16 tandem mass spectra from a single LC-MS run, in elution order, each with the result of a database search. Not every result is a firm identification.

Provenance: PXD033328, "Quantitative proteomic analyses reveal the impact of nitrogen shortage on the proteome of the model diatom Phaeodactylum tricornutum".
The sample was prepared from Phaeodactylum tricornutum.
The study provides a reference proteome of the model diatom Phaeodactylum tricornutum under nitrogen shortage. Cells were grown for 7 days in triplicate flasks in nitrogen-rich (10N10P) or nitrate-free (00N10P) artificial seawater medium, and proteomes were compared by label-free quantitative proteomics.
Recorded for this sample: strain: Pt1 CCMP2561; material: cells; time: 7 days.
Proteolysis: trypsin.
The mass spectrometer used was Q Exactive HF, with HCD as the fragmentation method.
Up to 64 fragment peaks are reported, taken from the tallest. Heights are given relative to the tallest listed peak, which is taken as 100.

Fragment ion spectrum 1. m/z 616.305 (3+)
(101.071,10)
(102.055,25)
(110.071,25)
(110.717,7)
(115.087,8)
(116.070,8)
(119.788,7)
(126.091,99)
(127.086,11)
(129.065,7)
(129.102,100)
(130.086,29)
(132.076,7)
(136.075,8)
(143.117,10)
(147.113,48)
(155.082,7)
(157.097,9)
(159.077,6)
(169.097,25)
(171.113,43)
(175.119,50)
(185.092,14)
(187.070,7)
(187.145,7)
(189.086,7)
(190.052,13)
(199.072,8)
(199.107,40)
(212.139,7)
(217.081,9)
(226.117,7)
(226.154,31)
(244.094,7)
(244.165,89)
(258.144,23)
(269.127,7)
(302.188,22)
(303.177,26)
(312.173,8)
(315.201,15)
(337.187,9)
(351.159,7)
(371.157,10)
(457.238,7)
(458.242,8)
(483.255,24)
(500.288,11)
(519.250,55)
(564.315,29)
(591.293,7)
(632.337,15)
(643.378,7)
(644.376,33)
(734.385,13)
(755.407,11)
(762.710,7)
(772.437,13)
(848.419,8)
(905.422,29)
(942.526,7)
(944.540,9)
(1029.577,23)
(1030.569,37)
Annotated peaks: y1 +R (175.119); y2 +Q (303.177); y4 +SE (519.250); y5 +I (632.337); y7 +DT (848.419); y8 +G (905.422); b2^2 +KK (129.102); b4 +QD (500.288); b7 +PAS (755.407); b4-NH3 (483.255); internal-DAG (244.094); internal-DPAS (371.157); imm. Q (101.071); imm. E (102.055)
Putative peptide: KKQDPASDAGDTISEQR selected as M+1
Conf.: very strong, 99%
Mods: none | Theoretical neutral mass: 1844.8864 Da | Explained intensity: 30% | Bonds covered: 9 of 16 | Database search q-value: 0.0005 | From protein: Uncharacterized protein (PHATRDRAFT_44279, B7FTK2) | Protein positions: 446-462 | Neutral mass: 1845.893 Da (M+1 peak) | Order not shown by the fragments: Q3-D4, P5-S7, D8-A9, D11-T12, S14-E15

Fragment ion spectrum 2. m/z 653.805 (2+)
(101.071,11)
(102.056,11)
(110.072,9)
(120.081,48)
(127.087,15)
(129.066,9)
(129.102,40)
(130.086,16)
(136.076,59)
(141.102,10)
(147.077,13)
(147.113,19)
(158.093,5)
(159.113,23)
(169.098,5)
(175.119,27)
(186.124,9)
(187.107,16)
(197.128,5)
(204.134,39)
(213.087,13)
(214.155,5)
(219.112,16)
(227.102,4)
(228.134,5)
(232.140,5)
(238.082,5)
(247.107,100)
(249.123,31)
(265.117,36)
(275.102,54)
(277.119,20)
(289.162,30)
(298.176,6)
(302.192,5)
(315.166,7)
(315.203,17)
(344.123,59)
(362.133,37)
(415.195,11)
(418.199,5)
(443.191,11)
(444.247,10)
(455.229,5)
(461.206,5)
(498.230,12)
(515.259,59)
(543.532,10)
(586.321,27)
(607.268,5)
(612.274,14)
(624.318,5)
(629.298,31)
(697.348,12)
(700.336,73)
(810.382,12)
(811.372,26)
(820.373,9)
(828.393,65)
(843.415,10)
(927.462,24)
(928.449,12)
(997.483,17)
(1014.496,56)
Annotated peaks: y1 +R (175.119); y2 +G (232.140); y3 +G (289.162); y5 +PE (515.259); y6 +N (629.298); y7 +A (700.336); y8 +Q (828.393); y9 +V (927.462); y10 +S (1014.496); b5 (607.268); y1-NH3 (158.093); y5-NH3 (498.230); y6-NH3 (612.274); y8-H2O (810.382); y8-NH3 (811.372); y9-H2O^2 (455.229); b2-H2O (275.102); b3-H2O (362.133); b4-H2O (461.206); a1 (102.056); a2 (265.117); internal-SV-CO (159.113); internal-SV-H2O (169.098); internal-SV (187.107); internal-PE (227.102); internal-VQ (228.134); internal-SVQ (315.166); imm. Q (101.071); imm. Y (136.076)
Putative peptide: (+42.01)-SYSVQANPEGGR
Conf.: strong, 90%
Mods: acetylation on the N-terminus | Theoretical neutral mass: 1305.5949 Da | Explained intensity: 53% | Bonds covered: 9 of 11 | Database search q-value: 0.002 | From protein: Multifunctional fusion protein (rbcS, Q9TK51) | Protein positions: 127-138 | Neutral mass: 1305.595 Da | Order not shown by the fragments: S1-Y2, P8-E9

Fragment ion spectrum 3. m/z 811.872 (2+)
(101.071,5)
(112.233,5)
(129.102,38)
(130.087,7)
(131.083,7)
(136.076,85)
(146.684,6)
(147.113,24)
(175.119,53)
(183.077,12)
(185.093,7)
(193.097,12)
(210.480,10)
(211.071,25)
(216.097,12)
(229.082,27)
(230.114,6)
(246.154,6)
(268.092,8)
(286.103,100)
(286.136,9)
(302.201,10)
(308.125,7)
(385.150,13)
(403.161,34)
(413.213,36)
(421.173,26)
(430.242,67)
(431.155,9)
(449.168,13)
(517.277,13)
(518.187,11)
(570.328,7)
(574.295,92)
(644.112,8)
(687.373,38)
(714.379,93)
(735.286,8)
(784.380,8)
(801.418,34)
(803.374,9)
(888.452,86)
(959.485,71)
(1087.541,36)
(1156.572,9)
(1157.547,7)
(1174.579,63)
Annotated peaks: y1 +R (175.119); y2 +A (246.154); y4 +PS (430.242); y5 +S (517.277); y6 +G (574.295); y7 +L (687.373); y8 +N (801.418); y9 +S (888.452); y10 +A (959.485); y11 +Q (1087.541); y12 +S (1174.579); b2 +(+42.01)-AD (229.082); b3 +G (286.103); b4 +Y (449.168); b7 +SQA (735.286); y4-NH3 (413.213); y8-NH3 (784.380); y12-H2O (1156.572); y12-NH3 (1157.547); b2-H2O (211.071); b3-H2O (268.092); b4-H2O (431.155); b5-H2O (518.187); a4 (421.173); precursor-NH3^2 (803.374); internal-SP (185.093); internal-SQ (216.097); internal-GYS (308.125); imm. Q (101.071); imm. Y (136.076)
Putative peptide: (+42.01)-ADGYSQASNLGSPSAR
Conf.: moderate, 80%
Neutral mass: 1621.729 Da

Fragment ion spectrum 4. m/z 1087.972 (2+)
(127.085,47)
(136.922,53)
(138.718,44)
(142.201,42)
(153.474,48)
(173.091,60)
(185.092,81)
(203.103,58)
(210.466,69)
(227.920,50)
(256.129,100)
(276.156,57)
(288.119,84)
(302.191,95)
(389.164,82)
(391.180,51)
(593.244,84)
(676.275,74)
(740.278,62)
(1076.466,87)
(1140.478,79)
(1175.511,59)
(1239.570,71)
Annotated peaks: y2 +EK (276.156); y3 +D (391.180); y5 +SD (593.244); y6 +M(+15.99) (740.278); y10 (1140.478); b2 +TT (203.103); b4 +AD (389.164); y6-CH4SO (676.275); b2-H2O (185.092); b3-H2O (256.129); internal-TA (173.091); internal-TAD (288.119)
Putative peptide: TTADSTSAEAVTAEVM(+15.99)SDDEK selected as M+1
Conf.: strong, 90%
Mods: oxidation on M16 | Theoretical neutral mass: 2172.9216 Da | Explained intensity: 57% | Bonds covered: 7 of 20 | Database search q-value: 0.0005 | From protein: Heat shock protein Hsp90 (HSP90, B7GEF7) | Protein positions: 757-777 | Neutral mass: 2173.929 Da (M+1 peak) | Order not shown by the fragments: A3-D4, S5-V11, T12-V15, S17-D18, E20-K21

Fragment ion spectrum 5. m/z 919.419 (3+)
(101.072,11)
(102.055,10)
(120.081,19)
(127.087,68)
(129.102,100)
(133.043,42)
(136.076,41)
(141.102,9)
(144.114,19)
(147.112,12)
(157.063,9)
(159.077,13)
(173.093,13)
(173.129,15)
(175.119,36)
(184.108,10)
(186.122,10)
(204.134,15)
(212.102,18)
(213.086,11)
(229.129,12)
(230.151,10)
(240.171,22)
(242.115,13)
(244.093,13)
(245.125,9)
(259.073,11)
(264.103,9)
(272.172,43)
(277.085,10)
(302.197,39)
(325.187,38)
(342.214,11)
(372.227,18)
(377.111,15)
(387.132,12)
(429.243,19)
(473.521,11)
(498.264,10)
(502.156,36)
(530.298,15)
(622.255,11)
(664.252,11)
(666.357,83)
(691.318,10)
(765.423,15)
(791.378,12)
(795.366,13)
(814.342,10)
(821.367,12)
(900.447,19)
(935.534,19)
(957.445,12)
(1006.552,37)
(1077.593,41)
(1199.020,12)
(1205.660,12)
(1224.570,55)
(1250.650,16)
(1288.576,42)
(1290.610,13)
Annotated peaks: y1 +K (147.112); y2 +G (204.134); y4 +PA (372.227); y5 +G (429.243); y6 +T (530.298); b2 +KG (186.122); y1-H2O (129.102); imm. Q (101.072); imm. E (102.055); imm. F (120.081); imm. C(cam) (133.043)
Putative peptide: KGVC(+57.02)SN(+0.98)FLC(+57.02)DTRPGEEVQM(+15.99)TGPAGK selected as M+1
Conf.: weak, 55%
Other possibilities: KGVC(+57.02)SNFLC(+57.02)DTRPGEEVQ(+0.98)M(+15.99)TGPAGK selected as M+1 [very weak, 20%]; KGVC(+57.02)SNFLC(+57.02)DTRPGEEVQM(+15.99)TGPAGK selected as M+2 [very weak, 5%]
A deamidated peptide is hard to tell from a heavier isotope of the unmodified one.
Neutral mass: 2755.235 Da (M+1 peak)

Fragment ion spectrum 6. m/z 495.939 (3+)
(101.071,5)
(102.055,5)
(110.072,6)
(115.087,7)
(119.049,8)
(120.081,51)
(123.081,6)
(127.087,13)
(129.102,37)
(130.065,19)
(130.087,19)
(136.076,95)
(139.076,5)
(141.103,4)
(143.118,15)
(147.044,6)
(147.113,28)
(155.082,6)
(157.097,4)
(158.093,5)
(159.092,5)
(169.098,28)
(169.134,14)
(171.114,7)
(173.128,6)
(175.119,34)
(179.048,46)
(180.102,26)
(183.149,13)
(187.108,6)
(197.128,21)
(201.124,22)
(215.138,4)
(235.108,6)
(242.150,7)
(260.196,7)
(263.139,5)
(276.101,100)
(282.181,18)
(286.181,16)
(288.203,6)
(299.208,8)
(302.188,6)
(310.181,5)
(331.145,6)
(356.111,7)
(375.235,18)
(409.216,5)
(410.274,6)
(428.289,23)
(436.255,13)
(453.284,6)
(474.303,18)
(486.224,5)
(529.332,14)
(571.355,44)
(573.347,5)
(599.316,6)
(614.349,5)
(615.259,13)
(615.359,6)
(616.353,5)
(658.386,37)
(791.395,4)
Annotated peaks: y1 +R (175.119); y3 +TV (375.235); y4 +V (474.303); y5 +P (571.355); y5^2 (286.181); y6 +S (658.386); b3 +AAV (242.150); b6 +EED (615.259); y1-NH3 (158.093); a2 (115.087); imm. E (102.055)
Putative peptide: AAVEEDVISPVTVR selected as M+1
Conf.: very strong, 99%
Mods: none | Theoretical neutral mass: 1483.7882 Da | Explained intensity: 20% | Bonds covered: 7 of 13 | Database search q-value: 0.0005 | From protein: NADH dehydrogenase [ubiquinone] iron-sulfur protein 4, mitochondrial (PHATRDRAFT_48767, B7G8A8) | Protein positions: 92-105 | Neutral mass: 1484.795 Da (M+1 peak) | Order not shown by the fragments: A1-V3, E4-D6, V7-I8, T12-V13

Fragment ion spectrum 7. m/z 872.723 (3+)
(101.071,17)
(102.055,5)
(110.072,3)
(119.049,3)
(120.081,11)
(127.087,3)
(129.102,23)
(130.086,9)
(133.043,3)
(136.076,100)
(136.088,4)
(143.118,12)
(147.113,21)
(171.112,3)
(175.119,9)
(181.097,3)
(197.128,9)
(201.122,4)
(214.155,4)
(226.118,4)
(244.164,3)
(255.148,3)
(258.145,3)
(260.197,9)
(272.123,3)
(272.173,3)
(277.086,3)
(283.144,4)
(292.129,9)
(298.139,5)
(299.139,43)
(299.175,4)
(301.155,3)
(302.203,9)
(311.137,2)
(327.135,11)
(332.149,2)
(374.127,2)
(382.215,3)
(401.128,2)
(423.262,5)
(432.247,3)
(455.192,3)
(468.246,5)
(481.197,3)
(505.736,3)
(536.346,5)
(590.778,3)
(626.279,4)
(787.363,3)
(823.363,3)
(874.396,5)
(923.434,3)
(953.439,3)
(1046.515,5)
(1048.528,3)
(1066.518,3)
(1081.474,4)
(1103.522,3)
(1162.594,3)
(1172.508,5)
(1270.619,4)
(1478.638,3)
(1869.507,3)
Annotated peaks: y1 +K (147.113); y2 +L (260.197); y3 +Y (423.262); y4 +L (536.346); y10 (1270.619); b2 +YY (327.135); b3 +Q (455.192); y1-H2O (129.102); y1-NH3 (130.086); a2 (299.139); internal-KE (258.145); internal-EM(+15.99) (277.086); internal-YQ (292.129); internal-TTE (332.149); imm. Q (101.071); imm. E (102.055); imm. C(cam) (133.043); imm. Y (136.076)
Putative peptide: YYQLEEM(+15.99)EDKENC(+57.02)TTELYLK selected as M+1
Conf.: strong, 90%
Mods: oxidation on M7 and carbamidomethylation on C13 | Theoretical neutral mass: 2614.1455 Da | Explained intensity: 60% | Bonds covered: 7 of 19 | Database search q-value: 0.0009 | From protein: Uncharacterized protein (PTTT1_LOCUS15865, A0A8J9TIX8) | Protein positions: 18-37 | Neutral mass: 2615.147 Da (M+1 peak) | Order not shown by the fragments: L4-K10, E11-E16

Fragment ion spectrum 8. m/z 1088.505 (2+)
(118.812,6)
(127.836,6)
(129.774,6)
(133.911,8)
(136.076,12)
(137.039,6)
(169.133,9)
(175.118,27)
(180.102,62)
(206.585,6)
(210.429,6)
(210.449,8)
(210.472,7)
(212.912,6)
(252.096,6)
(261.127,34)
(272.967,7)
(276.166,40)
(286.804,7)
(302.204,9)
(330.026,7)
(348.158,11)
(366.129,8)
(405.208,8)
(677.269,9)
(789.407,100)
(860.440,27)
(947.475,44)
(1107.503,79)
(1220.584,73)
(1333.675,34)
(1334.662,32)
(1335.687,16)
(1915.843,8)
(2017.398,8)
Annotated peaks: y1 +R (175.118); y2 +T (276.166); y3 +E (405.208); y7 (789.407); y8 +A (860.440); y9 +S (947.475); y10 +C(+57.02) (1107.503); y11 +I (1220.584); y12 +I (1333.675); b2 +LM(+15.99) (261.127); b3 +S (348.158); internal-SDY (366.129); imm. Y (136.076)
Putative peptide: LM(+15.99)SESDYIIC(+57.02)SAPSTVETR selected as M+1
Conf.: very strong, 99%
Mods: oxidation on M2 and carbamidomethylation on C10 | Theoretical neutral mass: 2173.9871 Da | Explained intensity: 67% | Bonds covered: 11 of 18 | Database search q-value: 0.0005 | From protein: 2-hydroxyacid dehydrogenase (PHATRDRAFT_48946, B7G8Z0) | Protein positions: 289-307 | Neutral mass: 2174.995 Da (M+1 peak) | Order not shown by the fragments: L1-M2, E4-Y7, P13-V16

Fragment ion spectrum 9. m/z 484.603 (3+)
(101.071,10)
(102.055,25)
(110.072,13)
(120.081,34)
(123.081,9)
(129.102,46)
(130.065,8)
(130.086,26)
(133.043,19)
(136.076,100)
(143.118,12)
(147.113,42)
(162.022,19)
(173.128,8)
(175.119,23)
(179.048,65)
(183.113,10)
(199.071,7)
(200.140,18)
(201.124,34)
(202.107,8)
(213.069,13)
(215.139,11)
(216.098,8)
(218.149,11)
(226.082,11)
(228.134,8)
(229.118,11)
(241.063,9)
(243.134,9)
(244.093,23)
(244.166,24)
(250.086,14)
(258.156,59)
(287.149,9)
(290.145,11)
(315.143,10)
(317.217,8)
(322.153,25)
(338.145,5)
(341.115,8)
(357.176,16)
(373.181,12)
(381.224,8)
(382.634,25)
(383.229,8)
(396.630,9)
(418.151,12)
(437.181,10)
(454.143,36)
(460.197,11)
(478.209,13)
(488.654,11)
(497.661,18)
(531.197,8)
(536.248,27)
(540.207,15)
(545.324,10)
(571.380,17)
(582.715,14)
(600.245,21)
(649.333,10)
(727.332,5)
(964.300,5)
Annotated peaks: y1 +K (147.113); y2 +A (218.149); y3 +V (317.217); y5 +ID (545.324); b2 +VE (229.118); y1-H2O (129.102); y1-NH3 (130.086); y2-H2O (200.140); a2 (201.124); imm. E (102.055); imm. H (110.072)
Putative peptide: VENLEAHLIDVAK selected as M+1
Conf.: moderate, 80%
Neutral mass: 1450.787 Da (M+1 peak)

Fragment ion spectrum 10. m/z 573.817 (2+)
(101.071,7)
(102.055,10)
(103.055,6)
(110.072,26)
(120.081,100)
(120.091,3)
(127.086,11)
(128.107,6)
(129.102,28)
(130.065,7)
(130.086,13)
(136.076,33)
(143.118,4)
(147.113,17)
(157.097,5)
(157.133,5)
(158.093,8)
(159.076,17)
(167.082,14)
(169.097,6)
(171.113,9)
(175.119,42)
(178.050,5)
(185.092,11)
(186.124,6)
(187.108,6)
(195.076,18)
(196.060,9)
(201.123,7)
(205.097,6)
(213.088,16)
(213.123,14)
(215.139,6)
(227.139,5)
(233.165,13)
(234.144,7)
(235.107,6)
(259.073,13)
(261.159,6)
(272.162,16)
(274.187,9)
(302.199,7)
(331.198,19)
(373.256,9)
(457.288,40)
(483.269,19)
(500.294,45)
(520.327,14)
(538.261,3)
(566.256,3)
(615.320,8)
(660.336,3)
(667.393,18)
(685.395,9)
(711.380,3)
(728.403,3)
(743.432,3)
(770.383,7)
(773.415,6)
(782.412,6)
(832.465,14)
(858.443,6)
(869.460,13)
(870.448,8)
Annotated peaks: y1 +R (175.119); y4 +PK(+43.01)G (500.294); y5 +D (615.320); y6 +L (728.403); b2 +TG (159.076); b3 +L (272.162); y1-NH3 (158.093); y4-NH3 (483.269); y6-NH3 (711.380); y7-NH3 (858.443); imm. F (120.081)
Putative peptide: TGLFLDPK(+43.01)GR
Conf.: strong, 85%
Mods: carbamylation on K8 | Theoretical neutral mass: 1145.6193 Da | Explained intensity: 32% | Bonds covered: 6 of 9 | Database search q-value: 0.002 | Neutral mass: 1145.619 Da | Order not shown by the fragments: T1-G2, P7-G9

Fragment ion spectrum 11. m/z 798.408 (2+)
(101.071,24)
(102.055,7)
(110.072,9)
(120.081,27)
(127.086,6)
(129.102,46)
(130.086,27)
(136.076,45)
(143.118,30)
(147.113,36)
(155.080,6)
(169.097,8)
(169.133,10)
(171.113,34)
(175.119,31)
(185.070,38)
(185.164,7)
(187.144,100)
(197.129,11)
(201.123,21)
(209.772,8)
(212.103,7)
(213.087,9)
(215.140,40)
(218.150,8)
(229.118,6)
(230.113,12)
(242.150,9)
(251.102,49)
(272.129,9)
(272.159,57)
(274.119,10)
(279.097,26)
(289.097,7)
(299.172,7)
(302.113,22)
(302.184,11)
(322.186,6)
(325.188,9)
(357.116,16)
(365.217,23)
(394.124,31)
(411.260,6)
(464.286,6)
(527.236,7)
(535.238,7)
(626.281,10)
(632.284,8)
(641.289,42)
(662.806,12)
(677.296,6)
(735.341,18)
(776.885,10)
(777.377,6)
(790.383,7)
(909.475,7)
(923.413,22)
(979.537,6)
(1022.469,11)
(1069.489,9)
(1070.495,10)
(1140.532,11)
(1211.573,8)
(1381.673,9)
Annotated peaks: y1 +K (147.113); y2 +A (218.150); y3 +F (365.217); y4 +V (464.286); y8 (909.475); y9 +C(+57.02) (1069.489); y10 +A (1140.532); y11 +A (1211.573); y13 +GL (1381.673); b2 +TI (215.140); b3 +G (272.159); y1-H2O (129.102); y1-NH3 (130.086); y2-NH3 (201.123); b2-H2O (197.129); a2 (187.144); internal-GLA (242.150); imm. Q (101.071); imm. E (102.055); imm. F (120.081); y9 M+1 (1070.495)
Putative peptide: TIGLAAC(+57.02)QTESVFAK
Conf.: very strong, 99%
Mods: carbamidomethylation on C7 | Theoretical neutral mass: 1594.8025 Da | Explained intensity: 43% | Bonds covered: 10 of 14 | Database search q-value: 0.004 | From protein: Citrate synthase (PHATRDRAFT_30145, B7G9P5) | Protein positions: 176-190 | Neutral mass: 1594.801 Da | Order not shown by the fragments: T1-I2, Q8-S11

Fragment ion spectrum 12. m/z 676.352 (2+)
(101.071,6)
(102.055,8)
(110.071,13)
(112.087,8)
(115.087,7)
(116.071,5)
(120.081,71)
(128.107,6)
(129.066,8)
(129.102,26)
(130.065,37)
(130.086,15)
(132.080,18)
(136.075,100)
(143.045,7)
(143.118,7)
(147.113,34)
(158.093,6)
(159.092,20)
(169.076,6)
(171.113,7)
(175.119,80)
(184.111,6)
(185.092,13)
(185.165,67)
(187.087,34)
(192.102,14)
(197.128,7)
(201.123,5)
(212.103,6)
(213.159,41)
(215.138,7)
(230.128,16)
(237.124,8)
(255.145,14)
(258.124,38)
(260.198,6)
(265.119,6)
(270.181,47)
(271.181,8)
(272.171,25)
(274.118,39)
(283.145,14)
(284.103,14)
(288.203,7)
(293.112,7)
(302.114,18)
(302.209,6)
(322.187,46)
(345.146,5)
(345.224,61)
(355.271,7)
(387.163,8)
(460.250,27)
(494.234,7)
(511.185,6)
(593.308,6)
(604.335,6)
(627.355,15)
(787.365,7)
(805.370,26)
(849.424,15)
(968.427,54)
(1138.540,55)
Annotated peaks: y1 +R (175.119); y2 +L (288.203); y3 +G (345.224); y4 +D (460.250); y7 +ETD (805.370); y8 +Y (968.427); y10 +GL (1138.540); b2 +VL (213.159); b3 +G (270.181); y1-NH3 (158.093); y7-H2O (787.365); a2 (185.165); internal-LG-CO (143.118); internal-LG (171.113); internal-YE-CO (265.119); internal-YE (293.112); imm. E (102.055); imm. R-NH3 (112.087); imm. Y (136.075)
Putative peptide: VLGLYETDDGLR selected as M+1
Conf.: very strong, 99%
Mods: none | Theoretical neutral mass: 1349.6827 Da | Explained intensity: 47% | Bonds covered: 8 of 11 | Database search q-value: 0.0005 | From protein: Uncharacterized protein (PTTT1_LOCUS48181, A0A8J9TEN4) | Protein positions: 312-323 | Neutral mass: 1350.689 Da (M+1 peak) | Order not shown by the fragments: V1-L2, E6-D8

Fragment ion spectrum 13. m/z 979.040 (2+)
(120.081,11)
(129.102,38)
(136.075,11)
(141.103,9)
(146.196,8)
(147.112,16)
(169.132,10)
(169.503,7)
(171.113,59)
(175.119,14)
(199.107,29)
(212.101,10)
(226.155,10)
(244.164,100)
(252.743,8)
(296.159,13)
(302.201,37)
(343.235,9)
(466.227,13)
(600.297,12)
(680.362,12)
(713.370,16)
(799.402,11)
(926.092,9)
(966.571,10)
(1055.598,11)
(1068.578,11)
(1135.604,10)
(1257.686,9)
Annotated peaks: y1 +K (147.112); y2 +P (244.164); y3 +V (343.235); y11 (1055.598); y13 +TT (1257.686); b2 +TP (199.107); b3 +P (296.159); y1-H2O (129.102); y2-H2O (226.155); b5-H2O (466.227); b7-H2O (680.362); a2 (171.113)
Putative peptide: TPPTSTLTTPASSSGLIVPK selected as M+2
Conf.: strong, 90%
Mods: none | Theoretical neutral mass: 1954.0623 Da | Explained intensity: 61% | Bonds covered: 7 of 19 | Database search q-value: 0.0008 | From protein: Uncharacterized protein (PHATRDRAFT_47665, B7G4G9) | Protein positions: 312-331 | Neutral mass: 1956.065 Da (M+2 peak) | Order not shown by the fragments: T1-P2, T4-L7, P10-I17

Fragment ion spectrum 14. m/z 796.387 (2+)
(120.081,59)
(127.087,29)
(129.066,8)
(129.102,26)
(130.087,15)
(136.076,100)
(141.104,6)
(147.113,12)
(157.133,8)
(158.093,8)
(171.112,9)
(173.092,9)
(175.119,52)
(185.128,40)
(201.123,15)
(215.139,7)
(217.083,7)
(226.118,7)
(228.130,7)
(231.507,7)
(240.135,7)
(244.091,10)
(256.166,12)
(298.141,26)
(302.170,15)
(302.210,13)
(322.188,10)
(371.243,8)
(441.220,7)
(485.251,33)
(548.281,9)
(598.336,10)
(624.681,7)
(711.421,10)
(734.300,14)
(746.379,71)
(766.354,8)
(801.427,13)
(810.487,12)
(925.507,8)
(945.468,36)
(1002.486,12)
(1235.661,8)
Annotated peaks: y1 +R (175.119); y2 +F (322.188); y3 +Y (485.251); y4 +I (598.336); y5 +L (711.421); y6 +V (810.487); y7 +D (925.507); y1-NH3 (158.093); imm. F (120.081); imm. Y (136.076)
Putative peptide: YSDNGQDVLIYFR selected as M+2
Conf.: strong, 95%
Mods: none | Theoretical neutral mass: 1588.7522 Da | Explained intensity: 38% | Bonds covered: 7 of 12 | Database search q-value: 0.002 | From protein: Fe-S metabolism associated domain-containing protein (PTTT1_LOCUS52231, A0A8J9SH24) | Protein positions: 45-57 | Neutral mass: 1590.759 Da (M+2 peak) | Order not shown by the fragments: Y1-Q6

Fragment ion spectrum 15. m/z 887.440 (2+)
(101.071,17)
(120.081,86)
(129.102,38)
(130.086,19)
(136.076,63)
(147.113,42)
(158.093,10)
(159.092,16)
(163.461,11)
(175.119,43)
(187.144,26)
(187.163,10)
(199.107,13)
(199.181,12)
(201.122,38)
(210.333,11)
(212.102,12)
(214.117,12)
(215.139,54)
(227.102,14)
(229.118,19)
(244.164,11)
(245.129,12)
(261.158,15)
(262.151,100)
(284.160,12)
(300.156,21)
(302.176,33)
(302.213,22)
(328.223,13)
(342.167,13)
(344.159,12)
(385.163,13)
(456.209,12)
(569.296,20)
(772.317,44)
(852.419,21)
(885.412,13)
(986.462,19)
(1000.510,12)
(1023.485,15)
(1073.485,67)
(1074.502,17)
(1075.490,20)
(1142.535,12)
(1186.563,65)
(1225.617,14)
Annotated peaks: y1 +R (175.119); y2 +S (262.151); y6 (772.317); y7 +L (885.412); y8 +T (986.462); y9 +S (1073.485); y10 +L (1186.563); b3 +ADL (300.156); y1-NH3 (158.093); y2-NH3 (245.129); b5-H2O (456.209); b6-H2O (569.296)
Putative peptide: ADLSSILSTLHEEDSR selected as M+1
Conf.: very strong, 99%
Mods: none | Theoretical neutral mass: 1771.8588 Da | Explained intensity: 36% | Bonds covered: 8 of 15 | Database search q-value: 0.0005 | From protein: GYF domain-containing protein (PTTT1_LOCUS45594, A0A8J9SV53) | Protein positions: 516-531 | Neutral mass: 1772.865 Da (M+1 peak) | Order not shown by the fragments: A1-L3, S4-I6, H11-D14

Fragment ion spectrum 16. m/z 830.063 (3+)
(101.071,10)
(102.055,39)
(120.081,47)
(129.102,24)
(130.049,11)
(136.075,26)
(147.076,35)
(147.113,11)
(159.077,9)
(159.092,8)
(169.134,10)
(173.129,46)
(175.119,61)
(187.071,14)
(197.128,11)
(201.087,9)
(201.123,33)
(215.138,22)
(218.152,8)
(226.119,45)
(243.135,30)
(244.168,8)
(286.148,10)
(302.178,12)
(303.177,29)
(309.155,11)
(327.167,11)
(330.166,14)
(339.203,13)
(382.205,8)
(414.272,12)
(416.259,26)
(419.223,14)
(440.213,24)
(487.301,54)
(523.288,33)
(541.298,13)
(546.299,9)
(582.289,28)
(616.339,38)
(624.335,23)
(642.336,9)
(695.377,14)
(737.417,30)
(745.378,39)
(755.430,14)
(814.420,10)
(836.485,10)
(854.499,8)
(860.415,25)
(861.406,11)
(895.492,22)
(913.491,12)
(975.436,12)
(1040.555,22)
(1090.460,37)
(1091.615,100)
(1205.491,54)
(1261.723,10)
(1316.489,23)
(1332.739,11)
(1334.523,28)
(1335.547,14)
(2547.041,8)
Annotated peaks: y1 +R (175.119); y2 +Q (303.177); y3 +L (416.259); y4 +A (487.301); y5 +E (616.339); y6 +E (745.378); y7 +D (860.415); y8 +D (975.436); y9 +D (1090.460); y10 +D (1205.491); y11 +E (1334.523); b3 +TPQ (327.167); b5 +TL (541.298); b6 +T (642.336); b7 +L (755.430); b8 +V (854.499); b10 +GE (1040.555); y2-NH3 (286.148); b3-H2O (309.155); b5-H2O (523.288); b6-H2O (624.335); b7-H2O (737.417); b8-H2O (836.485); internal-GE-CO (159.077); internal-GE (187.071); internal-TL-H2O (197.128); internal-EA (201.087); internal-TL (215.138); internal-PQ (226.119); internal-EL (243.135); imm. Q (101.071); imm. E (102.055)
Putative peptide: TPQTLTLVGELEDDDDEEALQR selected as M+1
Conf.: very strong, 99%
Mods: none | Theoretical neutral mass: 2486.1660 Da | Explained intensity: 55% | Bonds covered: 17 of 21 | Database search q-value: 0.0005 | From protein: Uncharacterized protein (PTTT1_LOCUS29220, A0A8J9SPE2) | Protein positions: 157-178 | Neutral mass: 2487.167 Da (M+1 peak) | Order not shown by the fragments: T1-Q3, T4-L5, G9-E10